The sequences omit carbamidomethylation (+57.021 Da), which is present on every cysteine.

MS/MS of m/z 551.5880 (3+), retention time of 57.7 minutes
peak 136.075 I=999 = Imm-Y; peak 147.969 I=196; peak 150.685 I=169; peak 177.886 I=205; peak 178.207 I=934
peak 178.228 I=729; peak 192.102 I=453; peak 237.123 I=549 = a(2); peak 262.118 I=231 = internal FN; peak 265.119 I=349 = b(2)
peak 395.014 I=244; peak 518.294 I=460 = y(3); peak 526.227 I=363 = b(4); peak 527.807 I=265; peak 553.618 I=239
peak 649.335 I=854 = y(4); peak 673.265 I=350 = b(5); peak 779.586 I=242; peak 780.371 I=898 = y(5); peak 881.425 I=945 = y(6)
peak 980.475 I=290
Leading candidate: YTFNM(+15.99)VTMMK(+114.04)EK - very high
Elemental formula: C71H113N17O22S3 | Calculated monoisotopic mass: 1651.7408 Da | Mass error: +0.8 ppm | Intensity explained: 60% | Bonds covered: 7 of 11 | Measured neutral mass: 1651.742 Da | Order taken from the database: Y1-T2, F3-N4, K10-K12

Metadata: Derived from Homo sapiens. Recorded for this sample: strain: HEK293T; material: cells; genotype: mysterin RING finger and RZ finger mutant (H4014N/H4509A) overexpression; extract: K-ε-GG ubiquitin remnant peptide enrichment. The protease here was trypsin. Instrument used: Orbitrap Fusion Lumos. Fragmentation used: HCD.